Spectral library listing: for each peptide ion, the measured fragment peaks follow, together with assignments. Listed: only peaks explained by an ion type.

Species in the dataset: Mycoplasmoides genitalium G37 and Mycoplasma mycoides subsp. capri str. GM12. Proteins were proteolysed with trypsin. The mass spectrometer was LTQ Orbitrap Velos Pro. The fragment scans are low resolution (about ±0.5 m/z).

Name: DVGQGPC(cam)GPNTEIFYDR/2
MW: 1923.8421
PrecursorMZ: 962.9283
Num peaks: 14
600.3 18 y4
713.4 13 y5
771.4 15 b8
856.1 34 y15^2
1137.6 29 y9-17
1154.6 18 y9
1211.6 18 y10
1325.6 22 b13
1468.7 35 y12
1472.7 10 b14
1525.9 50 y13
1653.9 16 y14
1693.9 16 y15-17
1711.0 100 y15
Match confidence: very high, 99%

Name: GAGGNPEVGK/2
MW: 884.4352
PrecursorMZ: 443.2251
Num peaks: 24
204.1 16 y2
215.1 2 a4
243.1 4 b4
303.2 7 y3
340.1 30 b5-17
357.2 17 b5
358.2 3 b5 M+1
379.3 49 y8^2
432.3 2 y4
434.4 51 parent-18^2
529.4 78 y5
530.3 19 y5 M+1
566.4 4 b7-17
583.4 8 b7
643.4 17 y6
644.5 5 y6 M+1
664.4 4 b8-18
665.5 8 b8-17
666.4 2 b8-17 M+1
682.4 52 b8
700.5 15 y7
701.5 6 y7 M+1
757.5 100 y8
758.5 33 y8 M+1
Match confidence: very high, 99%